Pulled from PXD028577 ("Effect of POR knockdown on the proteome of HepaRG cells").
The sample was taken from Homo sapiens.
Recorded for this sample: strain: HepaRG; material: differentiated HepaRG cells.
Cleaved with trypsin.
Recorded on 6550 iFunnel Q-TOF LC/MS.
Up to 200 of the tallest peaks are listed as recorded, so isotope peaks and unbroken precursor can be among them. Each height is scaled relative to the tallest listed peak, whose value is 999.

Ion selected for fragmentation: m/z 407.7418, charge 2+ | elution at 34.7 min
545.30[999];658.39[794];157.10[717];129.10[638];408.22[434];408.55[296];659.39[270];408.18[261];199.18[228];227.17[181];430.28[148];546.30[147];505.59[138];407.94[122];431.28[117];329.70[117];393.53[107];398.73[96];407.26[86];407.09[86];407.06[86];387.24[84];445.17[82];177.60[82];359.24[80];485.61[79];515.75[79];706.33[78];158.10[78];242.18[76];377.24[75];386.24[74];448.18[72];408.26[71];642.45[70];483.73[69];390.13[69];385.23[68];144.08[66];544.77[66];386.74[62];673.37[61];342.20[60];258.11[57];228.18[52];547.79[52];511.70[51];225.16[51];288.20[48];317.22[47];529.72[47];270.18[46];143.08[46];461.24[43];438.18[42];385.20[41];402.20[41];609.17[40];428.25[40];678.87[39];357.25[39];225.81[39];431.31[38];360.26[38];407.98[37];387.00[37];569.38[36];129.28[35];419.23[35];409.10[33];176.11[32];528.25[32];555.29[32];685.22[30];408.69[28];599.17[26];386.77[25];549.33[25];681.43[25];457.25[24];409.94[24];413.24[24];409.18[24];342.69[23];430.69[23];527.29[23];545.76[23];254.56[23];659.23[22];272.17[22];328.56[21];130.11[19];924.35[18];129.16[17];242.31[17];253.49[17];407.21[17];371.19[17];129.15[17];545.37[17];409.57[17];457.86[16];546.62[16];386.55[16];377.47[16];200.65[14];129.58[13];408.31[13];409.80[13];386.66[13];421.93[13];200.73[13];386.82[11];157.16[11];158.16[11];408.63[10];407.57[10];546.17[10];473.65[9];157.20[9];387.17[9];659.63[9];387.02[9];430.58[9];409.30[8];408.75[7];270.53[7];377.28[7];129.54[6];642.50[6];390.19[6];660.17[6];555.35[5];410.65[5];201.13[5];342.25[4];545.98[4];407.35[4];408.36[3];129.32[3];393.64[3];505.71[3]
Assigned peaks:
129.10 → a2+
157.10 → b2+
158.10 → b2+ isotope
242.18 → a3+
258.11 → int(EQ)
270.18 → b3+
288.20 → y2+
329.70 → y5++
371.19 → int(LEQ)
398.73 → precursor-H2O++
527.29 → y4-H2O+
545.30 → y4+
658.39 → y5+
659.39 → y5+ isotope
Leading candidate: GVLEQLR
Estimated confidence: low, 50%
Observed mass: 813.469 Da